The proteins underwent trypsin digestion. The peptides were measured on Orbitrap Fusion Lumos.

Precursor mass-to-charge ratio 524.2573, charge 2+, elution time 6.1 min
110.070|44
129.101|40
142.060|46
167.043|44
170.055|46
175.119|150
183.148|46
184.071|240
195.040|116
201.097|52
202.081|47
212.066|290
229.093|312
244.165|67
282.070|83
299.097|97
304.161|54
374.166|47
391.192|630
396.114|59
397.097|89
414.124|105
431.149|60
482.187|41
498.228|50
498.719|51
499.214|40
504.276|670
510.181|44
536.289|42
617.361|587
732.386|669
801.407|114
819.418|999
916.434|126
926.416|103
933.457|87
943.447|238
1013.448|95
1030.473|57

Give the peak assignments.
y1 (175.119), y2 (304.161), y3 (391.192), y4 (504.276), y5 (617.361), y6 (732.386), y7 (819.418), y8 (933.457), b2 (229.093), b4 (431.149), y3-NH3 (374.166), y7-H2O (801.407), y8-NH3 (916.434), b2-NH3 (212.066), b3-NH3 (299.097), b4-NH3 (414.124), a2 (201.097), int NS-H2O (184.071), int NS (202.081)

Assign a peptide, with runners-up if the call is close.
NNSDLLSER (prob. 99%)

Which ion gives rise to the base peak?
Assignment for m/z 819.418: y7, i.e. the last 7 residues (SDLLSER), charge 1+.

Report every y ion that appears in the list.
y1, y2, y3, y4, y5, y6, y7 and y8.

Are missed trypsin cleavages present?
It has none.

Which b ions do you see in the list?
b2 and b4.